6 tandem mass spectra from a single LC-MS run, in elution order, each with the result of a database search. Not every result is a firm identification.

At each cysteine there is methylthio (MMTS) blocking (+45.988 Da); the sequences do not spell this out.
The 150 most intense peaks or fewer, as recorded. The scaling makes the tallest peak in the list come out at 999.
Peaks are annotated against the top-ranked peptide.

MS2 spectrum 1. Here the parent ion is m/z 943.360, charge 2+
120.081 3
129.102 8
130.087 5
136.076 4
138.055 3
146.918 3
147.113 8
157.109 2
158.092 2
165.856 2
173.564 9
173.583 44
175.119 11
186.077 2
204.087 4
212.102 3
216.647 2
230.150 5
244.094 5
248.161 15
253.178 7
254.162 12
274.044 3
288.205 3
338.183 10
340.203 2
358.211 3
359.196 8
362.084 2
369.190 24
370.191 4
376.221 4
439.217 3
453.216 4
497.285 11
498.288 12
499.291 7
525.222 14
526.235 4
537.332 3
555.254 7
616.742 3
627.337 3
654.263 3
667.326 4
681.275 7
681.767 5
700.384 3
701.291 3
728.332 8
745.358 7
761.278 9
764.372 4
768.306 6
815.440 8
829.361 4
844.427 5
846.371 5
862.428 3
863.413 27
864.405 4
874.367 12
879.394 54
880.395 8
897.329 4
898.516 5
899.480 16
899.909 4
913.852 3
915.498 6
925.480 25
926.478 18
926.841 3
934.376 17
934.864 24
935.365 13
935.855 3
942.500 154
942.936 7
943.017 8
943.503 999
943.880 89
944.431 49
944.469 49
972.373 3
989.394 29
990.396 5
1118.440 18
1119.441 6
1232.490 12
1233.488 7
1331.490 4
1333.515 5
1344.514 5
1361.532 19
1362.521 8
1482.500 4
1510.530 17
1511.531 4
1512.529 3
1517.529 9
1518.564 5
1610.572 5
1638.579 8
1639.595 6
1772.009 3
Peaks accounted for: y1 +K 147.11 | y2 +T 248.16 | y3 +Q 376.22 | y4 +C 525.22 | y5 +E 654.26 | y6 +N 768.31 | y7 +E 897.33 | y11 1331.49 | y13 +GE 1517.53 | b2 +RP 254.16 | b3 +D 369.19 | b5 +GE 555.25 | b7 +GC 761.28 | b8 +I 874.37 | b9 +D 989.39 | b10 +E 1118.44 | b11 +N 1232.49 | b11^2 616.74 | b12 +E 1361.53 | b12^2 681.28 | b13 +C 1510.53 | b14 +Q 1638.58 | y1-18 129.10 | y1-17 130.09 | y2-18 230.15 | y3-18 358.21 | y3-17 359.20 | b9-17 972.37 | b12-17 1344.51 | a8 846.37 | a14 1610.57 | parent-18^2 934.38 | parent-17^2 934.86 | internal-GEG 244.09 | b3 iso1 370.19 | parent-17^2 iso1 935.37 | b9 iso1 990.40 | b10 iso1 1119.44 | b11 iso1 1233.49 | b13 iso1 1511.53 | b13 iso2 1512.53 | b14 iso1 1639.60
Putative peptide: RPDGEGCIDENECQTK (confidence 99%)
Modified residues: only the fixed ones
Measured neutral mass: 1884.705 Da
Order not shown by the fragments: R1-P2, G4-E5, G6-C7

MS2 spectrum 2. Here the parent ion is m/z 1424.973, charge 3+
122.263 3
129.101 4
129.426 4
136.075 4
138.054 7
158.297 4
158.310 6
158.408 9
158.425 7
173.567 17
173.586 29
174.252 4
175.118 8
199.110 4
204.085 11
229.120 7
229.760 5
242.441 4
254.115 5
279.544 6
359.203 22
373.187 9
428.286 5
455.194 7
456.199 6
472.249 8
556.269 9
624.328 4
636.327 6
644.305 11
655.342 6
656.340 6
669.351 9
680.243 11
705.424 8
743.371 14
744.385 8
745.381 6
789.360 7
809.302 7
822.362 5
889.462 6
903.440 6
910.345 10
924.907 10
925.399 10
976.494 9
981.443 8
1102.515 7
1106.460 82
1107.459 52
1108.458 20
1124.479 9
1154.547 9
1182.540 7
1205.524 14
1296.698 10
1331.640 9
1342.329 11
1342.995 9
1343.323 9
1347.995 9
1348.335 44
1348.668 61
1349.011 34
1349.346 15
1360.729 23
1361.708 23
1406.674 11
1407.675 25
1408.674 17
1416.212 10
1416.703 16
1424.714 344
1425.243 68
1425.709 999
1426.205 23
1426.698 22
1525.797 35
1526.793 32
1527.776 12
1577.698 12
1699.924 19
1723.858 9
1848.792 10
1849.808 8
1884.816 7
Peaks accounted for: y1 +R 175.12 | y3 +PS 359.20 | y6 +GCD 680.24 | y7 +E 809.30 | y8 +T 910.35 | y10 +PV 1106.46 | y11 +V 1205.52 | y14 +PFQ 1577.70 | y14^2 789.36 | y17 +PSS 1848.79 | y17^2 924.91 | b2 +VE 229.12 | internal-PFQ 373.19 | internal-PSSPFQ 644.31 | immonium Y 136.08 | y10 iso1 1107.46 | y10 iso2 1108.46 | y17 iso1 1849.81
Putative peptide: VEYTPYEEGVHSVDVTYDGSPVPSSPFQVPVTEGCDPSR picked at isotope +1 (confidence 90%)
Modified residues: only the fixed ones
Measured neutral mass: 4271.897 Da (M+1 peak)
Order not shown by the fragments: V1-E2, Y3-V22, P23-S25, P26-Q28, P30-V31, G34-D36, P37-S38

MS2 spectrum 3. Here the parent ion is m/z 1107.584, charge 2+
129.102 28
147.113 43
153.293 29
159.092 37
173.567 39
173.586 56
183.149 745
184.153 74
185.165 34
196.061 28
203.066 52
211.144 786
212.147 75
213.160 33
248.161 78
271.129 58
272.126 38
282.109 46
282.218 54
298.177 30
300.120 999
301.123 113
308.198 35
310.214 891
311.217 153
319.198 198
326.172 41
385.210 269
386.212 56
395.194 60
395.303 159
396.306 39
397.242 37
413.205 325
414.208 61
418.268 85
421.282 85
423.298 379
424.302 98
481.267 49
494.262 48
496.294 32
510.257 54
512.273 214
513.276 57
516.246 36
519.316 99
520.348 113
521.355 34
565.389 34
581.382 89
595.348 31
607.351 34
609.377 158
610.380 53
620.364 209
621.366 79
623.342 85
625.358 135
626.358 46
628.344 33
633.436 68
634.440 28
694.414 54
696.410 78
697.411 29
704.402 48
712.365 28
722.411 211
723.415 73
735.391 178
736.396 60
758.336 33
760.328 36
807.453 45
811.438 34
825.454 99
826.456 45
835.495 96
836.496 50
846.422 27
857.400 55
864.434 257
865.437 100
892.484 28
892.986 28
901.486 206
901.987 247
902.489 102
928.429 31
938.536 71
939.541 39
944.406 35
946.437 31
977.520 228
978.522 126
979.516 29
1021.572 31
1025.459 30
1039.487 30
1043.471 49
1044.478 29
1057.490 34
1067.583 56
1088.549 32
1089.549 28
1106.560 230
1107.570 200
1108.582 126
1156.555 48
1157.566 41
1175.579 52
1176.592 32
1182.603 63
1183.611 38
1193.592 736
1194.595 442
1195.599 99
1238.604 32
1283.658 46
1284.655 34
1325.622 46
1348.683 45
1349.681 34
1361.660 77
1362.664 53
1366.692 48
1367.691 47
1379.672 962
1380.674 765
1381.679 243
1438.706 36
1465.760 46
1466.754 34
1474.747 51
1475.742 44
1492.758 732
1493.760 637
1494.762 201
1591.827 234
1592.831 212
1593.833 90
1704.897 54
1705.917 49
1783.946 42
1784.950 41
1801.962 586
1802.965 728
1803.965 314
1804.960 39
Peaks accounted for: y1 +K 147.11 | y2 +T 248.16 | y3 +A 319.20 | y4 +V 418.27 | y5 +T 519.32 | y6 +T 620.36 | y7 +D 735.39 | y8 +E 864.43 | y9 +I 977.52 | y11 +SE 1193.59 | y12 +W 1379.67 | y13 +I 1492.76 | y14 +V 1591.83 | y15 +L 1704.90 | y16 +P 1801.96 | y16^2 901.49 | b2 +SD 203.07 | b3 +P 300.12 | b4 +I 413.21 | b5 +P 510.26 | b6 +L 623.34 | b7 +V 722.41 | b8 +I 835.50 | b9 +W 1021.57 | y1-18 129.10 | y8-18 846.42 | y10-18 1088.55 | y11-18 1175.58 | y12-18 1361.66 | y13-18 1474.75 | y16-18 1783.95 | y16-18^2 892.48 | b3-18 282.11 | b4-18 395.19 | b7-18 704.40 | a3 272.13 | a4 385.21 | a6 595.35 | a7 694.41 | internal-PI-28 183.15 | internal-LV-28 185.17 | internal-PI 211.14 | internal-LV 213.16 | internal-PIP 308.20 | internal-PLV 310.21 | internal-DPI 326.17 | internal-PIPL 421.28 | internal-IPLV 423.30 | internal-IWSE 516.25 | internal-PIPLV 520.35 | internal-PLVIW 609.38 | internal-PIPLVI 633.44 | internal-PLVIWS 696.41 | immonium W 159.09 | internal-PI-28 iso1 184.15 | internal-PI iso1 212.15 | b3 iso1 301.12 | internal-PLV iso1 311.22 | a4 iso1 386.21 | b4 iso1 414.21 | internal-IPLV iso1 424.30 | internal-PIPLV iso1 521.36 | internal-PLVIW iso1 610.38 | y6 iso1 621.37 | internal-PIPLVI iso1 634.44 | internal-PLVIWS iso1 697.41 | b7 iso1 723.42 | y7 iso1 736.40 | b8 iso1 836.50 | y8 iso1 865.44 | y16-18^2 iso1 892.99 | y16^2 iso1 901.99 | y16^2 iso2 902.49 | y9 iso1 978.52 | y10-18 iso1 1089.55 | y11-18 iso1 1176.59 | y11 iso1 1194.60 | y11 iso2 1195.60 | y12-18 iso1 1362.66 | y12 iso1 1380.67 | y12 iso2 1381.68 | y13-18 iso1 1475.74 | y13 iso1 1493.76 | y13 iso2 1494.76 | y14 iso1 1592.83 | y14 iso2 1593.83 | y16-18 iso1 1784.95 | y16 iso1 1802.97 | y16 iso2 1803.97 | y16 iso3 1804.96
Putative peptide: SDPIPLVIWSEIEDTTVATK (confidence 75%); alternatively anything else (confidence 25%)
Measured neutral mass: 2213.153 Da

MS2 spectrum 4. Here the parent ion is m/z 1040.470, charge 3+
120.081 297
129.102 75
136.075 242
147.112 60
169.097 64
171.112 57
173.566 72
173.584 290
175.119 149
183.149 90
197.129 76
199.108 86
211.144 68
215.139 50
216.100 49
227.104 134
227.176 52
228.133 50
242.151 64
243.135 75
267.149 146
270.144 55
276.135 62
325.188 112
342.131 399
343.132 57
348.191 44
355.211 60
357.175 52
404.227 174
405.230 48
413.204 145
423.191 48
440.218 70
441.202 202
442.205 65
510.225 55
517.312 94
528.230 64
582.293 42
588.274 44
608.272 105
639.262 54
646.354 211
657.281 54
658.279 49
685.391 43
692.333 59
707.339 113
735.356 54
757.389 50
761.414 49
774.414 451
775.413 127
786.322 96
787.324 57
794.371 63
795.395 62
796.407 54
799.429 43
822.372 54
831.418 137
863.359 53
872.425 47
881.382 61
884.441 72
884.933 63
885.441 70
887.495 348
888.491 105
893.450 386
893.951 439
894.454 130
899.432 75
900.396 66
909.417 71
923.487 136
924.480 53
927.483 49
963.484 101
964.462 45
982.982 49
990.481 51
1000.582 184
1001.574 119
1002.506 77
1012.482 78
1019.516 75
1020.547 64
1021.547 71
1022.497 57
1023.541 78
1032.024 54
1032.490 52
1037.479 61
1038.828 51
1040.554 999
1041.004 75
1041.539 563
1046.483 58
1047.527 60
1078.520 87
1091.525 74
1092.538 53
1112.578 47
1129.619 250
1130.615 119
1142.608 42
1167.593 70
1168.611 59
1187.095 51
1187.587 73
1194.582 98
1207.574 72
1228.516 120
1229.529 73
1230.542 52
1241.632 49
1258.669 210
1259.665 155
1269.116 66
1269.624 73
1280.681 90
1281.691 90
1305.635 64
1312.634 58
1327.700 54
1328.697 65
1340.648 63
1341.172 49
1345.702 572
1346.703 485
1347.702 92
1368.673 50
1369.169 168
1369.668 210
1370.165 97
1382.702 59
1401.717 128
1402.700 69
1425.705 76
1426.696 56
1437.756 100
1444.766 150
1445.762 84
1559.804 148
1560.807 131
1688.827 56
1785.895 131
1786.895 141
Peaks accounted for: y1 +K 147.11 | y3 +NS 348.19 | y5 +ME 608.27 | y6 +V 707.34 | y7 +S 794.37 | y8 +D 909.42 | y9 +L 1022.50 | y11 +GC 1228.52 | b2 +EL 243.14 | b8 923.49 | b9 +P 1020.55 | y1-18 129.10 | b9-18 1002.51 | a2 215.14 | immonium F 120.08 | immonium Y 136.08 | b9 iso1 1021.55 | y11 iso1 1229.53 | y11 iso2 1230.54
Putative peptide: ELLENPVQPINDMSYFGCLDSVMENSK picked at isotope +1 (confidence 75%); alternatively anything else (confidence 25%)
Measured neutral mass: 3118.388 Da (M+1 peak)

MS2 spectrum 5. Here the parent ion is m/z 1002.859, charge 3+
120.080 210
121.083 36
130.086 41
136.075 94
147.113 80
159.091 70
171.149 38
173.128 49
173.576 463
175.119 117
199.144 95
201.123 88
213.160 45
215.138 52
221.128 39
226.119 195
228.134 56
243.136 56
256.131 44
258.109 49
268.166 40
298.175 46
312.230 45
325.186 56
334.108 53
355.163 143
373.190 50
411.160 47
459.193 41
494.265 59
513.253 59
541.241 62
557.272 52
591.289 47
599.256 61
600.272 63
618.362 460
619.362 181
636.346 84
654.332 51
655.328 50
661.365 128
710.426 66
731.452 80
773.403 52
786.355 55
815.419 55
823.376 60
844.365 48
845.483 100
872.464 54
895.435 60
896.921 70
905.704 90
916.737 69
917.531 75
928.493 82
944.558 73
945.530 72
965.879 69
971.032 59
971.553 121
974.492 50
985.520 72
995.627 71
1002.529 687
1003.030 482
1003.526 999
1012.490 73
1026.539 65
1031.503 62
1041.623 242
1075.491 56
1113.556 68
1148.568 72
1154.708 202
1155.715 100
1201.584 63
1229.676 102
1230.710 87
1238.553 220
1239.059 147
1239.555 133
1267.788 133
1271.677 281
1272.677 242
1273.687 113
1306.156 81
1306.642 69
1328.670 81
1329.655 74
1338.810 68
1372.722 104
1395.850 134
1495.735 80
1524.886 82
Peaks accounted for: y1 +K 147.11 | y6 618.36 | y7 +L 731.45 | y8 +W 917.53 | y11 +PQE 1271.68 | y11^2 636.35 | y12 +T 1372.72 | y22^2 1229.68 | b2 +VV 199.14 | b3 +L 312.23 | y1-17 130.09 | b10-18 1012.49 | b11-18 1113.56 | a2 171.15 | parent^3 1002.53 | internal-PGA 226.12 | internal-ASP 256.13 | internal-LPG 268.17 | internal-PQV 325.19 | internal-PQE 355.16 | internal-PGAF 373.19 | internal-PQEW 541.24 | internal-QEWL 557.27 | immonium F 120.08 | immonium W 159.09 | immonium F iso1 121.08 | y6 iso1 619.36 | y11 iso1 1272.68 | y11 iso2 1273.69
Putative peptide: VVLSCASPQVTFLELTPQEWLPGAFVK picked at isotope +1 (confidence 90%)
Modified residues: only the fixed ones
Measured neutral mass: 3005.555 Da (M+1 peak)
Order not shown by the fragments: S4-C5, A6-L15, P17-E19, P22-V26

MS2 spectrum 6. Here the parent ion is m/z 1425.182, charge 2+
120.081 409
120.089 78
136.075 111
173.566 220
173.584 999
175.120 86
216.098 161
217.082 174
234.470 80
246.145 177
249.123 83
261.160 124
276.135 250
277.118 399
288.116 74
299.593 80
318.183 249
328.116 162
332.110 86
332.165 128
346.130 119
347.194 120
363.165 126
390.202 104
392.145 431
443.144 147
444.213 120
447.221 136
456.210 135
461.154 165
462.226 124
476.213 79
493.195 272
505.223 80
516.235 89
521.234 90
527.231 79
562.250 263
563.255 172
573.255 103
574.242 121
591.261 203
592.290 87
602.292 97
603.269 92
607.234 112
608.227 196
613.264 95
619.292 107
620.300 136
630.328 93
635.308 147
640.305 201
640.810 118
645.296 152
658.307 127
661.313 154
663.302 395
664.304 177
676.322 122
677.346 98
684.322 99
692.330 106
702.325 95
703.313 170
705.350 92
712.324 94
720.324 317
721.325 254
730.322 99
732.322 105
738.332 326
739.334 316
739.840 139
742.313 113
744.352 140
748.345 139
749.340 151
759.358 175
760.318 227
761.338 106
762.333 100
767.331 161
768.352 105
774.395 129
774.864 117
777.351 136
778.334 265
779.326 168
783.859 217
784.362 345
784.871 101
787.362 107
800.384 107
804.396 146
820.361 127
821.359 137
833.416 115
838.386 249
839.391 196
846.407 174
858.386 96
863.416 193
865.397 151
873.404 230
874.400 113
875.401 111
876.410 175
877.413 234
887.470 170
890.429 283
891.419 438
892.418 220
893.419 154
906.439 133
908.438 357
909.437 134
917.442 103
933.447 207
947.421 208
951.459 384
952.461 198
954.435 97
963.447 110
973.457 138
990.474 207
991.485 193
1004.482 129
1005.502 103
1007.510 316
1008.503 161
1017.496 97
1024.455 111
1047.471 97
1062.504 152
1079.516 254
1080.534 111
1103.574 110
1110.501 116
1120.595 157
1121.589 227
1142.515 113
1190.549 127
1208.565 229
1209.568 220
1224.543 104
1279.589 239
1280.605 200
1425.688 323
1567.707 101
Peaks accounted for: y2 +NL 246.15 | y3 +T 347.19 | y4 +D 462.23 | y5 +E 591.26 | y6 +F 738.33 | y8 +GL 908.44 | y9 +V 1007.51 | y10 +L 1120.60 | b2 +FQ 276.14 | b3 +S 363.17 | b5 +SA 521.23 | b6 +V 620.30 | b7 +M[Oxidation] 767.33 | b8 +A 838.39 | b9 +L 951.46 | b10 +Q 1079.52 | b11 +E 1208.57 | b12 +A 1279.59 | y4-18 444.21 | y5-18 573.26 | y5-17 574.24 | y6-18 720.32 | y7-18 833.42 | y8-18 890.43 | y8-17 891.42 | y9-17 990.47 | y10-17 1103.57 | b6-18 602.29 | b6-17 603.27 | b7-18 749.34 | b8-18 820.36 | b8-17 821.36 | b9-64 887.47 | b9-18 933.45 | b10-17 1062.50 | b11-18 1190.55 | internal-GLF 318.18 | internal-M[Oxidation]AL 332.17 | internal-LFE 390.20 | internal-FED 392.15 | internal-GLFE 447.22 | internal-FEDT 493.20 | immonium F 120.08 | immonium Y 136.08 | y6-18 iso1 721.33 | y6 iso1 739.33 | b8 iso1 839.39 | y8-17 iso1 892.42 | y8-17 iso2 893.42 | y8 iso1 909.44 | b9 iso1 952.46 | y9-17 iso1 991.49 | b11 iso1 1209.57
Putative peptide: FQSSAVM[Oxidation]ALQEASEAYLVGLFEDTNL (confidence 99%)
Modified residues: oxidation on M7
Measured neutral mass: 2848.349 Da
Cleavage: one end was not made by the enzyme
Order not shown by the fragments: F1-Q2, S4-A5, S13-Y16, G19-L20, N25-L26

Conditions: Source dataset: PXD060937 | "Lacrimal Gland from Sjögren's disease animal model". This sample is of Mus musculus origin. Sample details: material: lacrimal gland; strain: NOR/LtJ (NOD-derived); health: Sjögren's disease model (dry eye); time: 38 weeks of age; extract: urea lysate, S-Trap tryptic digest. Protein cleavage by trypsin. Run on Orbitrap Fusion ETD, fragmented with HCD.